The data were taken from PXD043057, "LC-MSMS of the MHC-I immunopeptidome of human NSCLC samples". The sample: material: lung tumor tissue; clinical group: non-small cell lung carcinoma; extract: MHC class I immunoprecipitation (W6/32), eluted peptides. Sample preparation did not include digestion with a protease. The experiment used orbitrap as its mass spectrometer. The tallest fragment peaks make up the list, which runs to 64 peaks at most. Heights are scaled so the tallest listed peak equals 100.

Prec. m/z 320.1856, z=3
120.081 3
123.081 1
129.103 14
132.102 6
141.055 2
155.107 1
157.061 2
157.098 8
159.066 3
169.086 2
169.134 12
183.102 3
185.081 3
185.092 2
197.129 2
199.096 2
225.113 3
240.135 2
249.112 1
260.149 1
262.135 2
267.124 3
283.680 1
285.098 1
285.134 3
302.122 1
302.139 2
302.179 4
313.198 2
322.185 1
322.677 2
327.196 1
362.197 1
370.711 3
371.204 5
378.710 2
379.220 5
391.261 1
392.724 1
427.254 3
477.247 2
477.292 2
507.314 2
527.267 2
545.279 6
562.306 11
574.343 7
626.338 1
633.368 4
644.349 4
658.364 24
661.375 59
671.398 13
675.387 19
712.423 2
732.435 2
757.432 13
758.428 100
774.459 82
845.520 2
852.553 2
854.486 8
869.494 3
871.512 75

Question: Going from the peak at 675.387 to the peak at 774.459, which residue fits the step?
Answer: A difference of 99.072 is observed; it matches valine (V), residue mass 99.068.

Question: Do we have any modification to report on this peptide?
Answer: Negative.

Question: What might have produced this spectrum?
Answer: SPVGRRSSL (prob. 0.99)

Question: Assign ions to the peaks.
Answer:
132.102: y(1)
675.387: y(6)
774.459: y(7)
871.512: y(8)
185.092: b(2)
327.196: b(6)^2
370.711: b(7)^2
658.364: y(6)-NH3
757.432: y(7)-NH3
379.220: y(7)-NH3^2
854.486: y(8)-NH3
427.254: y(8)-H2O^2
362.197: b(7)-NH3^2
157.098: a(2)
169.134: PV-CO internal
197.129: PV internal
313.198: VGR internal